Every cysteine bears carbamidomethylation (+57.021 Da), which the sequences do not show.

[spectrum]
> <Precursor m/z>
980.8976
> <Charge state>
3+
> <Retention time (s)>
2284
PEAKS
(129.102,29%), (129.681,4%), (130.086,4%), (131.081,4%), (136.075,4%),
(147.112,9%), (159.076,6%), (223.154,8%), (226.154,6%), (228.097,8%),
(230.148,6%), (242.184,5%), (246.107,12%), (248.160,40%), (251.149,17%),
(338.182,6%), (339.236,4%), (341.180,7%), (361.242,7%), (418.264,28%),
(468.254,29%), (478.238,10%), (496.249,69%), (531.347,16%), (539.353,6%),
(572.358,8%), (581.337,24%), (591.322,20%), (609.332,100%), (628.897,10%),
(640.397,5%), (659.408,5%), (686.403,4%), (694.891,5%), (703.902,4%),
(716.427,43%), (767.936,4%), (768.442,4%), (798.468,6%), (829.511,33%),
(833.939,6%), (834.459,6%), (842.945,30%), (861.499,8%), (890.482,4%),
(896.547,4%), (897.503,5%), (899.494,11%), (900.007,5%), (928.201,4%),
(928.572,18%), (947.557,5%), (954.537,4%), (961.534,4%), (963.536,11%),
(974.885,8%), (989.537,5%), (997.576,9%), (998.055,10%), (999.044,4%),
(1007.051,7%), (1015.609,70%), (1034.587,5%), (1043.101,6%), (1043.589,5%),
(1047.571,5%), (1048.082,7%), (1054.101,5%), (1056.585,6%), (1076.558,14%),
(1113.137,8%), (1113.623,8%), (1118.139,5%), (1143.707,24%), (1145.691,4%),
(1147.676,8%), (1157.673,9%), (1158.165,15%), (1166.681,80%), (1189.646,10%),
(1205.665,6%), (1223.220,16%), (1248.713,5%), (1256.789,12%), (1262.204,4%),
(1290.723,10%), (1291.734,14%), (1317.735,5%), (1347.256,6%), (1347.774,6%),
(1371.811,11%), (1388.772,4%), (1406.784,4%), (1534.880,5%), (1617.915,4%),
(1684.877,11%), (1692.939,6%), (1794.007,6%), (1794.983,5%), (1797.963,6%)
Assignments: 129.102 [y1-H2O]; 130.086 [y1-NH3]; 131.081 [a2]; 136.075 [imm(Y)]; 147.112 [y1]; 159.076 [b2]; 223.154 [int. LH-CO]; 226.154 [int. PK]; 228.097 [b3-H2O]; 230.148 [y2-H2O]; 242.184 [int. KL]; 246.107 [b3]; 248.160 [y2]; 251.149 [int. LH]; 338.182 [int. SLH]; 339.236 [int. LPK]; 341.180 [b4-H2O]; 361.242 [y3]; 418.264 [y4]; 468.254 [a5]; 478.238 [b5-H2O]; 496.249 [b5]; 531.347 [y5]; 539.353 [int. PKLSI]; 572.358 [y11++]; 581.337 [a6]; 591.322 [b6-H2O]; 609.332 [b6]; 628.897 [y12++]; 640.397 [int. PKLSIT]; 659.408 [y6]; 686.403 [y13++]; 694.891 [b14-H2O++]; 703.902 [b14++]; 716.427 [y7]; 767.936 [y14++]; 768.442 [y14++ 13C]; 829.511 [y8]; 833.939 [b16-H2O++]; 842.945 [b16++]; 890.482 [b17-H2O++]; 897.503 [y17++]; 899.494 [b17++]; 928.201 [y26+++]; 928.572 [y9]; 947.557 [b9]; 954.537 [b18-H2O++]; 963.536 [b18++]; 974.885 [prec-H2O+++]; 998.055 [b19-H2O++]; 1007.051 [b19++]; 1015.609 [y10]; 1034.587 [b10]; 1047.571 [b20-H2O++]; 1048.082 [b20-NH3++]; 1054.101 [y20++]; 1056.585 [b20++]; 1113.137 [b21++]; 1118.139 [y21++]; 1143.707 [y11]; 1147.676 [b11]; 1157.673 [y22-H2O++]; 1158.165 [y22-NH3++]; 1166.681 [y22++]; 1205.665 [b23++]; 1223.220 [y23++]; 1248.713 [b12]; 1256.789 [y12]; 1262.204 [b24++]; 1290.723 [b25++]; 1291.734 [y24++]; 1347.256 [b26++]; 1371.811 [y13]; 1388.772 [b14-H2O]; 1406.784 [b14]; 1534.880 [y14]; 1617.915 [y15-H2O]; 1684.877 [b16]; 1692.939 [y16]; 1794.007 [y17]; 1797.963 [b17]
Likeliest peptide: SASLHLPKLSITGTYDLKSVLGQLGITK [0.99]
Modified residues: none; Bond coverage: 25 of 27; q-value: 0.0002; Taxon: Homo sapiens; Neutral mass: 2939.671 Da

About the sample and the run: Sample: Homo sapiens. Experimental condition: material: serum; clinical group: HLA-conferred type 1 diabetes risk; time: time of delivery. The digest was prepared with trypsin. The measurements used Q Exactive HF as the mass spectrometer and HCD for fragmentation.